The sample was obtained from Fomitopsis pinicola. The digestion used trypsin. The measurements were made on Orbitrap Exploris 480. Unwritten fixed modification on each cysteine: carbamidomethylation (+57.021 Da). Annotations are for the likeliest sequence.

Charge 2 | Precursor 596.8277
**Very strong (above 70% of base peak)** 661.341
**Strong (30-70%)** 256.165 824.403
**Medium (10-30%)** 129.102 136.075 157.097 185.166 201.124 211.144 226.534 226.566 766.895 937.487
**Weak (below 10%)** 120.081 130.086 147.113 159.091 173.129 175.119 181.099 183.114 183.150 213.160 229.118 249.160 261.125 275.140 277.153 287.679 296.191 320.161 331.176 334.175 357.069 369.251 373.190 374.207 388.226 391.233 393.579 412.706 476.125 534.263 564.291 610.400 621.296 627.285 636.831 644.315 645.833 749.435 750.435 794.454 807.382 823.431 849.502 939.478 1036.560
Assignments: 175.119 (y1), 564.291 (y4), 661.341 (y5), 331.176 (y5(2+)), 824.403 (y6), 412.706 (y6(2+)), 937.487 (y7), 1036.560 (y8), 157.097 (b2), 256.165 (b3), 369.251 (b4), 644.315 (y5-NH3), 807.382 (y6-NH3), 129.102 (a2), 185.166 (internal-VL-CO), 213.160 (internal-VL), 249.160 (internal-LY-CO), 261.125 (internal-YP), 277.153 (internal-LY), 373.190 (internal-PFQ), 374.207 (internal-LYP), 120.081 (immonium F), 136.075 (immonium Y)
Proposed peptides:
  GVVLYPFQNR | 99%
Molecular formula: C56H85N15O14 | Bond coverage: 6 of 9 | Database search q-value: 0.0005 | Observed mass: 1191.641 Da | Residues whose order the peaks leave open: G1-V2, F7-N9